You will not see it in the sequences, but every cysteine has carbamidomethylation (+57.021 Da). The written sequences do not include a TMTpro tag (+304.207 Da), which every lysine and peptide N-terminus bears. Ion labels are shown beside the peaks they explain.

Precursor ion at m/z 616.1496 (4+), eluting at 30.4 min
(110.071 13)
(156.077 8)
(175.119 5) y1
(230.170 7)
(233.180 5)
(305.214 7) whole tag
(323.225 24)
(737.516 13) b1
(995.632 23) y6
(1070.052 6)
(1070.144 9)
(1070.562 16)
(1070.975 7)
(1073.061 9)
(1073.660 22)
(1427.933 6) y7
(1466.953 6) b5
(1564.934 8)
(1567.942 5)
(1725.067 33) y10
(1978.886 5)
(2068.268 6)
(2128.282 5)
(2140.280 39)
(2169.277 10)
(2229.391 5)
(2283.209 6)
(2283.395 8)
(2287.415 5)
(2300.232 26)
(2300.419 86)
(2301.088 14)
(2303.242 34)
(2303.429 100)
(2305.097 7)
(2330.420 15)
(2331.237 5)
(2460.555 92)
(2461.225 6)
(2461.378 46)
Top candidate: KPAEKPPPKPR [0.90]
Molecular formula: C89[13C]28H197N21[15N]8O26 | Monoisotopic mass: 2460.5687 Da | Error: +0.3 ppm | Share of listed intensity explained: 12% | Bond coverage: 4 of 10 | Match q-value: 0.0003 | Measured neutral mass: 2460.569 Da | Order not fixed by the main ion series: P2-E4, P6-P10

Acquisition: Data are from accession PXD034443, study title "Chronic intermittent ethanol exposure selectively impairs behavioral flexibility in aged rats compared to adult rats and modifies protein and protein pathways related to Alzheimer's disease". The sample originates from Rattus norvegicus. Sample details: material: hippocampus; time: aged (70 weeks old at start); tmt mix: ethanol gavage and water gavage rats; fraction: 22. Protease: trypsin. For these measurements the instrument was Q Exactive HF.